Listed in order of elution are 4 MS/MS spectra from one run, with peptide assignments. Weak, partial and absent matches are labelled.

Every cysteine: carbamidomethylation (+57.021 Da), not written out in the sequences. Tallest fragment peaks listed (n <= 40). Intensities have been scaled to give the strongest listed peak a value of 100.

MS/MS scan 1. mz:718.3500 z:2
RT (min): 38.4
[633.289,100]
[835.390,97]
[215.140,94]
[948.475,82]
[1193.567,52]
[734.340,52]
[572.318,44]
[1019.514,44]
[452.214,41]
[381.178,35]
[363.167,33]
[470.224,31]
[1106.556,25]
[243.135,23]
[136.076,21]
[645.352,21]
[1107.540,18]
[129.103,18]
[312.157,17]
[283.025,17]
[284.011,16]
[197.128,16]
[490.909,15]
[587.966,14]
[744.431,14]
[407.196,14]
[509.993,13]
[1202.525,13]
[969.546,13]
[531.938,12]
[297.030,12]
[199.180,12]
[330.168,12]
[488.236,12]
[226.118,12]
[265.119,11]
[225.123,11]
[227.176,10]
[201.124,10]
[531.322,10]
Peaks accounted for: y3 +MQ[Deamidated]K at 407.196 | y5 +PE at 633.289 | y6 +T at 734.340 | y7 +T at 835.390 | y8 +L at 948.475 | y9 +A at 1019.514 | y10 +S at 1106.556 | y11 +S at 1193.567 | b2 +EL at 243.135 | b3 +S at 330.168 | b5 +SA at 488.236 | y1-H2O at 129.103 | b2-H2O at 225.123 | b3-H2O at 312.157 | b5-H2O at 470.224 | a2 at 215.140 | LS internal at 201.124
Top hit: ELSSALTTPEMQ[Deamidated]K (90%)
Mass error: -4.0 ppm
Order not shown by the fragments: E1-L2, P9-E10, M11-K13

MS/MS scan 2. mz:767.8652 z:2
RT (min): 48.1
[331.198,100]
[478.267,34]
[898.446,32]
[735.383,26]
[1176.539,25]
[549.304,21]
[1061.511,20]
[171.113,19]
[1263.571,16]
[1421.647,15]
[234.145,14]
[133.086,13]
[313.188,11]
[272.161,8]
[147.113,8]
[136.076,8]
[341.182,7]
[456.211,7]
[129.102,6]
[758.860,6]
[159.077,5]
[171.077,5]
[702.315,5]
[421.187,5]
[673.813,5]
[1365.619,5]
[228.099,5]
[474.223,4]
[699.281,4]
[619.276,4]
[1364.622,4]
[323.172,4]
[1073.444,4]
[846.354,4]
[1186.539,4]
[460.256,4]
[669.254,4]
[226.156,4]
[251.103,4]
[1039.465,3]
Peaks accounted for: y1 +K at 147.113 | y2 +S at 234.145 | y3 +P at 331.198 | y4 +F at 478.267 | y5 +A at 549.304 | y6 +W at 735.383 | y7 +Y at 898.446 | y8 +Y at 1061.511 | y9 +N[Deamidated] at 1176.539 | y10 +S at 1263.571 | y11 +T at 1364.622 | y12 +G at 1421.647 | b2 +IG at 171.113 | b3 +T at 272.161 | b5 +SN[Deamidated] at 474.223 | y1-H2O at 129.102 | y3-H2O at 313.188 | y4-H2O at 460.256 | y11-H2O^2+ at 673.813 | y12-H2O^2+ at 702.315 | b4-H2O at 341.182 | b5-H2O at 456.211 | b6-H2O at 619.276 | precursor-H2O^2+ at 758.860 | GT internal at 159.077 | YWA internal at 421.187 | imm Y at 136.076 | y11 iso1 at 1365.619
Top hit: IGTSN[Deamidated]YYWAFPSK (99%)
Mass error: +1.2 ppm
Order not shown by the fragments: none

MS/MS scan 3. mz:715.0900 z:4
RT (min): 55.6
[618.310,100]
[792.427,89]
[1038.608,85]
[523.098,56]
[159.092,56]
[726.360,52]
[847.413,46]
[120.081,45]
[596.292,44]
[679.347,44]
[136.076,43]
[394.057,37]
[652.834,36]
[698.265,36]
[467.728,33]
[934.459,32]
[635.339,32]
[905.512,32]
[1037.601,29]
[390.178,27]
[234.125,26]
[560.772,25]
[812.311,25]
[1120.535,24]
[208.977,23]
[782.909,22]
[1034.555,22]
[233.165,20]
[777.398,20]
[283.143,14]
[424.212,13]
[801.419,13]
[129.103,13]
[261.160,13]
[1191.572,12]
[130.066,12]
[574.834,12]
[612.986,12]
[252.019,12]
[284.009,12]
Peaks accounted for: y5 at 635.339 | y7 +PD at 847.413 | y7^2+ at 424.212 | y7^3+ at 283.143 | y8 +S at 934.459 | y8^2+ at 467.728 | y9 +W at 1120.535 | y9^2+ at 560.772 | y10 +A at 1191.572 | y10^2+ at 596.292 | y11^2+ +I at 652.834 | y12^2+ +F at 726.360 | y13^2+ +I at 782.909 | y5-NH3 at 618.310 | IF-CO internal at 233.165 | IF internal at 261.160 | imm F at 120.081 | imm Y at 136.076 | imm W at 159.092
Top hit: LDSQN[Deamidated]AQGYEWIFIAWSPDHSHVR (40%); or LDSQNAQ[Deamidated]GYEWIFIAWSPDHSHVR (25%); or LDSQ[Deamidated]NAQGYEWIFIAWSPDHSHVR (20%)
The peaks do not settle the modification site.

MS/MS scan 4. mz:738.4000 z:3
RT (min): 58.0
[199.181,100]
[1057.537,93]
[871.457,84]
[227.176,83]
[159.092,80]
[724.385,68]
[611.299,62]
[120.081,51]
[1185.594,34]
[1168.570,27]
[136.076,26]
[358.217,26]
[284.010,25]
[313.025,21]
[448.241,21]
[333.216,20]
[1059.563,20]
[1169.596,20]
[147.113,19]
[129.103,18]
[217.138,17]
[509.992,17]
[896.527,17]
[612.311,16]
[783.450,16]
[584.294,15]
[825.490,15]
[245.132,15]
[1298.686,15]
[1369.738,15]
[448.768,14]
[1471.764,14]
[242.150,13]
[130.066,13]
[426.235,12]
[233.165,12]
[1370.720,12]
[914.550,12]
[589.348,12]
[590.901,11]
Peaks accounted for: y1 +K at 147.113 | y3 +SV at 333.216 | y4 +D at 448.241 | y5 +Y at 611.299 | y6 +I at 724.385 | y7 +F at 871.457 | y8 +W at 1057.537 | y9 +Q at 1185.594 | y10 +L at 1298.686 | b2 +II at 227.176 | b3 +M at 358.217 | b9 at 914.550 | y1-H2O at 129.103 | y9-NH3 at 1168.570 | y9-H2O^2+ at 584.294 | b8-H2O at 825.490 | b9-H2O at 896.527 | a2 at 199.181 | IM-CO internal at 217.138 | LQ internal at 242.150 | IM internal at 245.132 | imm F at 120.081 | imm Y at 136.076 | imm W at 159.092
Top hit: IIMIGTLTALQWFIYDSVK as its M+1 isotope (85%)
Order not shown by the fragments: I4-A9, S17-V18

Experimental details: Derived from Homo sapiens. Cleaved with trypsin. These are HCD spectra.